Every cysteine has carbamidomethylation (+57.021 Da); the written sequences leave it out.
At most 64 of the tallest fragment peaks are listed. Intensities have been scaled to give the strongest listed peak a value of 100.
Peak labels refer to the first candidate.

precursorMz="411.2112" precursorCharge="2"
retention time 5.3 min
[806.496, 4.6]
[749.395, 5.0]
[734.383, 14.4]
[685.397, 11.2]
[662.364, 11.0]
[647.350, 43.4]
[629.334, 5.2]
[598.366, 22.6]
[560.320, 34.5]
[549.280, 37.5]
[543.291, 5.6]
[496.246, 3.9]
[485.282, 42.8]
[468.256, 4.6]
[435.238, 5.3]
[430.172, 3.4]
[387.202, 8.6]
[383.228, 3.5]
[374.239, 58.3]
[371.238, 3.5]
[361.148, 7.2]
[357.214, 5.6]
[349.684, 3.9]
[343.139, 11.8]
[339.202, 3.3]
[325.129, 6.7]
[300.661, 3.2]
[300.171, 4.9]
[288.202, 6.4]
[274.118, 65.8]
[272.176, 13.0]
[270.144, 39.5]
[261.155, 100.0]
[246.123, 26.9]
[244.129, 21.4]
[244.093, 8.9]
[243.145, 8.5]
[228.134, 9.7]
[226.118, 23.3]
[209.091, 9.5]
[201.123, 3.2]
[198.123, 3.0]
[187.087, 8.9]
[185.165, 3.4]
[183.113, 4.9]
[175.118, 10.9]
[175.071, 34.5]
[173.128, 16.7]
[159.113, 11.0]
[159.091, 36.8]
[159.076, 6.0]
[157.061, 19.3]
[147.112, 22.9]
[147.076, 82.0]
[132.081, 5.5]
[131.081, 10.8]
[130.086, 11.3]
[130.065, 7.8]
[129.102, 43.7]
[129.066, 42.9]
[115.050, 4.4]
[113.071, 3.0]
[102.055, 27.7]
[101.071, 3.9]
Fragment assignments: y2 at 261.155; a2 at 147.076; SW internal at 274.118; y3 at 374.239; y1-18 at 129.102; y5 at 647.350; imm W at 159.091; b2 at 175.071; y4 at 560.320; SW-28 internal at 246.123; y1 at 147.112; y2-17 at 244.129; b2-18 at 157.061; y6 at 734.383; WI-28 internal at 272.176; SSW-18 internal at 343.139; y1-17 at 130.086; IN internal at 228.134; b3-18 at 244.093; SWI internal at 387.202; y2-18 at 243.145; SSW internal at 361.148; y4-17 at 543.291; y3-17 at 357.214; y5-18 at 629.334; WI internal at 300.171; b4-18 at 430.172
Rank 1: SSSWINK
Reliability: 0.99
Other contenders: none found
PTMs: none
Precursor error: -0.1 ppm
Backbone bonds with an ion: 6 of 6
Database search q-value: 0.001
Observed mass: 820.408 Da
Order not fixed by the main ion series: none

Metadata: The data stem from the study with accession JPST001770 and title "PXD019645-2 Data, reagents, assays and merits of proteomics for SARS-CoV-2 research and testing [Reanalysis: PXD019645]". The peptides come from proteins digested with trypsin. Tandem mass spectra were obtained on Orbitrap Fusion Lumos.